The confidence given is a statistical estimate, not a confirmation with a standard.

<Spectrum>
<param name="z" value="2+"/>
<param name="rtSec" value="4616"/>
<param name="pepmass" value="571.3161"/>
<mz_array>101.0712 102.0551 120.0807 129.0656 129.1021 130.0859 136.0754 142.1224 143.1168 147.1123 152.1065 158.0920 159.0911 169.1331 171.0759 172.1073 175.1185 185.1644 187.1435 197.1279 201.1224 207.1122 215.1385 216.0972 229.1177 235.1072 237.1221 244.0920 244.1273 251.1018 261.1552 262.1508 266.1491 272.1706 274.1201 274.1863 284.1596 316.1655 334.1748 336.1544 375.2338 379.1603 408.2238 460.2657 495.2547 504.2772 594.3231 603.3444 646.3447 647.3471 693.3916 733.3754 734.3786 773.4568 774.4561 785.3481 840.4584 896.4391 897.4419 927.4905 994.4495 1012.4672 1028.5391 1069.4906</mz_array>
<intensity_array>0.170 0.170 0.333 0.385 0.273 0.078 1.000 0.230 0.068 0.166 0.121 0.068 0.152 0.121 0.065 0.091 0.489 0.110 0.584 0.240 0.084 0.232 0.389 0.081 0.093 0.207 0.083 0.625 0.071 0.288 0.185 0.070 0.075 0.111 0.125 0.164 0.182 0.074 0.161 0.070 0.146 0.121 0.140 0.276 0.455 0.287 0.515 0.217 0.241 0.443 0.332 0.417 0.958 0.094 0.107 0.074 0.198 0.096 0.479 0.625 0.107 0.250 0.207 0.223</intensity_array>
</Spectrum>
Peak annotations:
  120.0807 imm. F
  129.1021 y1-H2O
  130.0859 y1-NH3
  147.1123 y1
  187.1435 a2
  197.1279 b2-H2O
  215.1385 b2
  244.1273 y2-NH3
  261.1552 y2
  284.1596 b3-H2O
  316.1655 int(SFV-H2O)
  334.1748 int(SFV)
  336.1544 int(TSF)
  408.2238 y3
  495.2547 y4
  594.3231 y5
  693.3916 y6
  840.4584 y7
  927.4905 y8
  1028.5391 y9
Best hit: LTSFVVSFNK (prob. 0.99)
Modifications: none
Precursor mass error: -0.2 ppm
Explained intensity: 35%
Bonds covered: 9 of 9
Observed mass: 1140.618 Da

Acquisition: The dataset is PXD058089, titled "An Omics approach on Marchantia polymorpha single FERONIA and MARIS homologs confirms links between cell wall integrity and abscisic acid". In terms of species, the sample is from Marchantia polymorpha. Recorded for this sample: run type: fraction series; material: thallus with rhizoids; pooled conditions: Tak-1, Tak-2, Mpfer-1, Mpmri-1; extract: strong cation exchange fractionation; fraction: SCX fraction 8. Proteins were proteolysed with trypsin. Recorded with HCD fragmentation (instrument: Q Exactive Plus).